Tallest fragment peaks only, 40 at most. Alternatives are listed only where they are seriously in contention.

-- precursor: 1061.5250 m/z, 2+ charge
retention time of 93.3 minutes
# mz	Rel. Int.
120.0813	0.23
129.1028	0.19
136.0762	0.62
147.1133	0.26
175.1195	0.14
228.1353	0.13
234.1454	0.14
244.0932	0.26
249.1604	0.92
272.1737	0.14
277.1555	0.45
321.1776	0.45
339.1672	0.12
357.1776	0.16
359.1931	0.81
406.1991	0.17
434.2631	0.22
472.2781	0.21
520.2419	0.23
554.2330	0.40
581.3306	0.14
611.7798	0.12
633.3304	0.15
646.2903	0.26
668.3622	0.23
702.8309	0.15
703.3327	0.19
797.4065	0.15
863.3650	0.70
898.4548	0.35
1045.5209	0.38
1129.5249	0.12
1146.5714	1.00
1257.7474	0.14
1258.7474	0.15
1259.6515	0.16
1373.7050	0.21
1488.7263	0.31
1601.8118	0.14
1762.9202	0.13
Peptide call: YIENLDNITFTESFLSSK selected as M+1
How sure: 90%
Also possible: -
Formula: C96H145N21O33
Monoisotopic mass: 2120.0314 Da
Explained intensity: 68%
Cleavages seen: 16 of 17
From protein: Zinc finger FYVE domain-containing protein 16 (ZFYVE16, Q7Z3T8)
Location: 1130-1147
Taxon: Homo sapiens
Observed mass: 2121.035 Da (M+1 peak)
Annotation:
- y1, 147.1133
- y2, 234.1454
- y3, 321.1776
- y4, 434.2631
- y5, 581.3306
- y6, 668.3622
- y7, 797.4065
- y8, 898.4548
- y9, 1045.5209
- y10, 1146.5714
- y11, 1259.6515
- y12, 1373.7050
- y13, 1488.7263
- y14, 1601.8118
- b2, 277.1555
- b3, 406.1991
- b4, 520.2419
- b5, 633.3304
- y1-H2O, 129.1028
- a2, 249.1604
- int. NL, 228.1353
- int. EN, 244.0932
- int. IEN-H2O, 339.1672
- int. IEN, 357.1776
- imm. F, 120.0813
- imm. Y, 136.0762

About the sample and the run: organism=Homo sapiens. Recorded for this sample: material: kidney tissue; method: LC-MS/MS, Q Exactive HF. Proteolysis: trypsin. Fragmentation technique: HCD.